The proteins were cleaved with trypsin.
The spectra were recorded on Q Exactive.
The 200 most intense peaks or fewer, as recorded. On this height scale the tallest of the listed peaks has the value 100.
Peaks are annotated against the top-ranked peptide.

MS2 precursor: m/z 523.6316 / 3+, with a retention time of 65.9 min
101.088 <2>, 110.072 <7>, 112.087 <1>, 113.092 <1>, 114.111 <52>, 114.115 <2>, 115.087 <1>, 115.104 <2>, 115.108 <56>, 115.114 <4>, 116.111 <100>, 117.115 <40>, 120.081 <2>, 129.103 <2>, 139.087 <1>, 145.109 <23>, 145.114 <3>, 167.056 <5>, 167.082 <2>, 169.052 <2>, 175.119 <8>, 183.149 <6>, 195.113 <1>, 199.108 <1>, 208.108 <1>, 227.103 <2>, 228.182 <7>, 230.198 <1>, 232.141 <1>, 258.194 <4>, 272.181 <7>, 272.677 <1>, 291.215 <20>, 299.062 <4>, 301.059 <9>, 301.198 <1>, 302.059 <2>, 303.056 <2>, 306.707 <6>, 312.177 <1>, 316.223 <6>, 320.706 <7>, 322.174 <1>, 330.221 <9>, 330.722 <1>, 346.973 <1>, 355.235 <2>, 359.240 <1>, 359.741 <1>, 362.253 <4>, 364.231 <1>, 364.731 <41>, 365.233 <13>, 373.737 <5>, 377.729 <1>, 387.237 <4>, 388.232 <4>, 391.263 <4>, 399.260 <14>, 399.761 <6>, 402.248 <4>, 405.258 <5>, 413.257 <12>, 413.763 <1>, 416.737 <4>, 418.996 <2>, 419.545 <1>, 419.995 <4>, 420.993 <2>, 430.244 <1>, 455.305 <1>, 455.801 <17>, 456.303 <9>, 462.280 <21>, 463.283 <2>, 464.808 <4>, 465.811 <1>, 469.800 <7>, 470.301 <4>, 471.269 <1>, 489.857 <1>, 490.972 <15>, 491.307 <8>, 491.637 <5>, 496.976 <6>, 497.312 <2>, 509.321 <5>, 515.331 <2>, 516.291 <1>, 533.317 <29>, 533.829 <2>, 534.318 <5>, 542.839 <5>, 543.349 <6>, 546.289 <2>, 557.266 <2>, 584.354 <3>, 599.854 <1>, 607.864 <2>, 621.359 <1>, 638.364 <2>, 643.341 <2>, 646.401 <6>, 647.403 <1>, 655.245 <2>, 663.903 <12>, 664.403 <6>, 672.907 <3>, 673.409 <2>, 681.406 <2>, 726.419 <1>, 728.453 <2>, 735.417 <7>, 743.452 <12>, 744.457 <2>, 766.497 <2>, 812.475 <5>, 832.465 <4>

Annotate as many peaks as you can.
291.22 = y1, 405.26 = y2, 462.28 = y3, 533.32 = y4, 646.40 = y5, 743.45 = y6, 258.19 = b1, 387.24 = b2, 330.22 = b3^2, 388.23 = y2-NH3, 516.29 = y4-NH3, 812.48 = y7-H3PO4, 542.84 = y8-H3PO4^2, 728.45 = b4-H3PO4, 364.73 = b4-H3PO4^2, 413.26 = b5-H3PO4^2, 469.80 = b6-H3PO4^2, 533.83 = b8-H3PO4^2, 230.20 = a1, 359.24 = a2, 490.97 = p-H3PO4^3, 402.25 = int(EK(+144.10)), 145.11 = whole tag, 114.11 = tag reporter, 114.12 = tag reporter, 115.10 = tag reporter, 115.11 = tag reporter, 115.11 = tag reporter, 116.11 = tag reporter, 117.12 = tag reporter, 330.72 = b3^2 M+1, 365.23 = b4-H3PO4^2 M+1, 463.28 = y3 M+1, 470.30 = b6-H3PO4^2 M+1, 491.31 = p-H3PO4^3 M+1, 491.64 = p-H3PO4^3 M+2, 534.32 = y4 M+1, 647.40 = y5 M+1, 744.46 = y6 M+1

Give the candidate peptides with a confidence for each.
1. (+144.10)-LEK(+144.10)S(+79.97)PLAGNK(+144.10) | confident

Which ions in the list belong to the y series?
y1, y2, y3, y4, y5 and y6.